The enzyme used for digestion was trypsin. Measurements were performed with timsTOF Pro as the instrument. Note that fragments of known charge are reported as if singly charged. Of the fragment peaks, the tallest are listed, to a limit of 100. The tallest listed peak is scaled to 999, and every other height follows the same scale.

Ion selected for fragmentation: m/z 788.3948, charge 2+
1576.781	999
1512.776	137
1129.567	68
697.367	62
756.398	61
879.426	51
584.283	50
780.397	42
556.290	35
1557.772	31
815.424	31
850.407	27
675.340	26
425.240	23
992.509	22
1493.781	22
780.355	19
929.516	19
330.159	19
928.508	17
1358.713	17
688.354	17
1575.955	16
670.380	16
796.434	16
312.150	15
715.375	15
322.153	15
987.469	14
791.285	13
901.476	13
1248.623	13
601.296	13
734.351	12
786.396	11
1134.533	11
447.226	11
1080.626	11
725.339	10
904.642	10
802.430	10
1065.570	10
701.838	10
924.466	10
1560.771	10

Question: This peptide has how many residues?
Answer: Residues: 13.

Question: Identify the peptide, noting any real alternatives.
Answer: EAFVHIVTLEDM[+15.9949]R
Estimated confidence: high
Other contenders: nothing close

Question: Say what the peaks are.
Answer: y2 +M[+15.9949]R = 322.153 | y6 = 780.355 | y7 +V = 879.426 | y8 +I = 992.509 | y9 +H = 1129.567 | y11^2+ +FV = 688.354 | b4 = 447.226 | b5 +H = 584.283 | b6 +I = 697.367 | b7 +V = 796.434 | y7-CH4SO = 815.424 | y8-CH4SO = 928.508 | y9-CH4SO = 1065.570 | a5 = 556.290 | precursor-CH4SO^2+ = 756.398 | y8-CH4SO isotope = 929.516